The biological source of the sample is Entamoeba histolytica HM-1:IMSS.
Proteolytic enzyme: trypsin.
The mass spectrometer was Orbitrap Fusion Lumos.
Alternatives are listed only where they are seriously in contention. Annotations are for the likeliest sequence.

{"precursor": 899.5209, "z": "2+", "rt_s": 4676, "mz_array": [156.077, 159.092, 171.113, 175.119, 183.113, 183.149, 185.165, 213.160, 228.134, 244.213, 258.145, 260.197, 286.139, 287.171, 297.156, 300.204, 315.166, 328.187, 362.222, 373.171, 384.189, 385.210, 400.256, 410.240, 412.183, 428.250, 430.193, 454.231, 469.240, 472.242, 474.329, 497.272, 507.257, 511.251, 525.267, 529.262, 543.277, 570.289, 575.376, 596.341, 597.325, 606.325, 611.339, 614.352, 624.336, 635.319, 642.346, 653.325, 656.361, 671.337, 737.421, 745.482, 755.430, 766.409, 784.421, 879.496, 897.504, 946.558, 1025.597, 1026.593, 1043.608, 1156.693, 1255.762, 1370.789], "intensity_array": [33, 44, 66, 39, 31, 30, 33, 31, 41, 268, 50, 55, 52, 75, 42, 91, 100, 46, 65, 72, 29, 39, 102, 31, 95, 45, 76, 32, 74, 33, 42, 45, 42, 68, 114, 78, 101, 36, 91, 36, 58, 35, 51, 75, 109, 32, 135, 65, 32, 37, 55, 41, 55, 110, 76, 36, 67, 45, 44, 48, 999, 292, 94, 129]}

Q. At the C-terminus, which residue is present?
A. Lysine, K.

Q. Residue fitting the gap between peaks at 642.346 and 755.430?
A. gap=113.084; residue=leucine or isoleucine (L/I); residue mass=113.084

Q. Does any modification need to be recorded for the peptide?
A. No, nothing to report.

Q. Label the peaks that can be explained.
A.
* 171.113 = b2
* 185.165 = VL-CO internal
* 213.160 = VL internal
* 258.145 = b3
* 260.197 = y2
* 286.139 = GLD internal
* 287.171 = a4
* 297.156 = b4-H2O
* 315.166 = b4
* 328.187 = LDV internal
* 373.171 = SGLD internal
* 385.210 = GLDV internal
* 400.256 = a5
* 410.240 = b5-H2O
* 428.250 = b5
* 469.240 = PSNGI internal
* 474.329 = y4
* 525.267 = b6-H2O
* 543.277 = b6
* 570.289 = PSNGIT internal
* 575.376 = y5
* 614.352 = a7
* 624.336 = b7-H2O
* 642.346 = b7
* 737.421 = b8-H2O
* 745.482 = y7
* 755.430 = b8
* 946.558 = y9
* 1025.597 = y10-H2O
* 1026.593 = y10-H2O isotope
* 1043.608 = y10
* 1156.693 = y11
* 1255.762 = y12
* 1370.789 = y13

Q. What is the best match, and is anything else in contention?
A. LGSGLDVLPSNGITTIIK (confidence 0.99)

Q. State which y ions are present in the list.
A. y2, y4, y5, y7, y9, y10, y11, y12 and y13.

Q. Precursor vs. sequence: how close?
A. +1.4 ppm, based on a calculated m/z of 899.5197.

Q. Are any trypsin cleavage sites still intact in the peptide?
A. Zero.